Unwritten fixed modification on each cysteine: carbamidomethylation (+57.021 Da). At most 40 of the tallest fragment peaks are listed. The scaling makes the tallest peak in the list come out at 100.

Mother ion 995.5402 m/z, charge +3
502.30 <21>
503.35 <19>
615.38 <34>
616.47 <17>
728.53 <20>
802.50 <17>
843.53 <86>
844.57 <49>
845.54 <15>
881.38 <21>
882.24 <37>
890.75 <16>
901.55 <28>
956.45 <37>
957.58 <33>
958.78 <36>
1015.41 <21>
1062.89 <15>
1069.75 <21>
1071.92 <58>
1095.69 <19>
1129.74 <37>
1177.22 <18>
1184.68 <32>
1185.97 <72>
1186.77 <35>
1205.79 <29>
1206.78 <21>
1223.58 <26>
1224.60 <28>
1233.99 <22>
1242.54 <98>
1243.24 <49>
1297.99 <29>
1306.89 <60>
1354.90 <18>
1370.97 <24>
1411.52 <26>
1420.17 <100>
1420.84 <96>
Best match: AHVTLGCAADVQPVQT(-h2o)GLDLLDILQQVK
Probability: 25%
Other possibilities: AHVTLGCAAD(-h2o)VQPVQTGLDLLDILQQVK (10%); anything else (65%)
The doubt is over which residue is modified.
Peak assignments for the leading candidate:
| m/z | ion |
|---|---|
| 1420.17 | b(27)++ |
| 1242.54 | b(24)++ |
| 1420.84 | y(13)-NH3 |
| 843.53 | y(7) |
| 1185.97 | b(23)++ |
| 1071.92 | b(21)++ |
| 956.45 | y(8) |
| 958.78 | b(19)++ |
| 615.38 | y(5) |
| 1184.68 | y(10) |
| 1223.58 | b(12) |
| 881.38 | b(9) |
| 1069.75 | y(9) |
| 1015.41 | b(20)++ |
| 502.30 | y(4) |
| 728.53 | y(6) |
| 1354.90 | y(12) |
| 616.47 | y(5) M+1 |

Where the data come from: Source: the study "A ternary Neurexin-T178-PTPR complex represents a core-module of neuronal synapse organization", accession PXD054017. Organisms in this study: Mus musculus and Rattus norvegicus. Enzyme: trypsin. The fragments were produced by CID. Fragment tolerance: 0.5 m/z.